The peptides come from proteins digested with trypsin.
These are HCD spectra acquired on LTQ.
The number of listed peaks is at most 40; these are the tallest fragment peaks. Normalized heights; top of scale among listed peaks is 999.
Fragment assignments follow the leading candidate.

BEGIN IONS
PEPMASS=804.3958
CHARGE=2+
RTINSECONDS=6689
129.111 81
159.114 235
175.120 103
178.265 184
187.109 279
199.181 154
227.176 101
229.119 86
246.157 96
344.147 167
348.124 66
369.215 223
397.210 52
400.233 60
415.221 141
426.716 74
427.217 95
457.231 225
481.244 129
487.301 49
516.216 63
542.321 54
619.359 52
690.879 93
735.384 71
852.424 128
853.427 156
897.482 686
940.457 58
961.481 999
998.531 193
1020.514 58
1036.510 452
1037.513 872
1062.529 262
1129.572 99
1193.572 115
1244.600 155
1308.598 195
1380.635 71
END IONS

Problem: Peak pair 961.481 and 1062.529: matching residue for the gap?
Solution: Delta = 101.048; match: threonine (T) (residue mass 101.048).

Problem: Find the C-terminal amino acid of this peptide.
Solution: Arginine [R].

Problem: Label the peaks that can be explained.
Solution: 175.120 is y1 +R | 246.157 is y2 +A | 487.301 is y5 +GAL | 735.384 is y7 +TM(ox) | 961.481 is y9 +PE | 481.244 is y9^2+ | 1062.529 is y10 +T | 1193.572 is y11 +M | 1308.598 is y12 +D | 187.109 is b2 +SV | 415.221 is b4 +ID | 897.482 is y9-CH4SO | 998.531 is y10-CH4SO | 1129.572 is y11-CH4SO | 1244.600 is y12-CH4SO | 397.210 is b4-H2O | 159.114 is a2 | 348.124 is DMT internal

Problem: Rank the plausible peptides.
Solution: SVIDMTPETM(ox)GALAR, probability 0.99
Further peaks fit a co-eluting peptide: LIDDLPSPPEEPQR (2+), giving 227.176 is b2 | 400.233 is y3 | 457.231 is b4 | 852.424 is y7 | 1036.510 is y9